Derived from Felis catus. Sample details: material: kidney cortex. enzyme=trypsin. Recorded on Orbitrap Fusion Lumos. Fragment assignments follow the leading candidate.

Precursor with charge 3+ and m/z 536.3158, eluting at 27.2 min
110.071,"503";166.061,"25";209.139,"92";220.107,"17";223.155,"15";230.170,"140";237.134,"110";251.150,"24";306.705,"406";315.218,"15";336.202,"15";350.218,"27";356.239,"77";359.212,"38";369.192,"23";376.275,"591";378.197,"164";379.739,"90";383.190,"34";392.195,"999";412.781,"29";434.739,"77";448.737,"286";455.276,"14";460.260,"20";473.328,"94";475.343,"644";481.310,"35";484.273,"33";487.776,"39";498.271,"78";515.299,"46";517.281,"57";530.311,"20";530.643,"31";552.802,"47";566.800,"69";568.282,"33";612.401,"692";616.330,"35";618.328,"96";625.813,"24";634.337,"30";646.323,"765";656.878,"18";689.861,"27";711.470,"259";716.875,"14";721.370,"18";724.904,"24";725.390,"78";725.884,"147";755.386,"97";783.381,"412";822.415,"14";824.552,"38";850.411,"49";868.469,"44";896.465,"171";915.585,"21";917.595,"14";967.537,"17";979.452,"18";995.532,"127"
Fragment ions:
m/z 376.275: y1 +K[TMT6plex]
m/z 475.343: y2 +V
m/z 612.401: y3 +H
m/z 306.705: y3^2
m/z 711.470: y4 +V
m/z 356.239: y4^2
m/z 824.552: y5 +L
m/z 412.781: y5^2
m/z 481.310: y6^2 +H
m/z 359.212: b1 +[TMT6plex]-E
m/z 460.260: b2 +T
m/z 517.281: b3 +G
m/z 646.323: b4 +E
m/z 783.381: b5 +H
m/z 392.195: b5^2
m/z 896.465: b6 +L
m/z 448.737: b6^2
m/z 995.532: b7 +V
m/z 498.271: b7^2
m/z 566.800: b8^2 +H
m/z 616.330: b9^2 +V
m/z 383.190: b5-18^2
m/z 618.328: a4
m/z 755.386: a5
m/z 868.469: a6
m/z 967.537: a7
m/z 530.311: p-18^3
m/z 530.643: p-17^3
m/z 209.139: internal VH-28
m/z 223.155: internal HL-28
m/z 237.134: internal VH
m/z 251.150: internal HL
m/z 336.202: internal VHV
m/z 350.218: internal HLV
m/z 110.071: immonium H
m/z 230.170: cleaved tag
Ranking: {"[TMT6plex]-ETGEHLVHVK[TMT6plex]": 0.99}
Chemical formula: C66[13C]8H121N17[15N]2O20
Calculated monoisotopic mass: 1605.9244 Da
Mass error: +0.7 ppm
Intensity explained: 85%
Backbone bonds with an ion: 9 of 9
From protein: Calponin-homology (CH) domain-containing protein (FLNA, A0ABI7VSR4)
Location: 2015-2024
Organism: Felis catus
Precursor neutral mass: 1605.926 Da
Order not fixed by the main ion series: none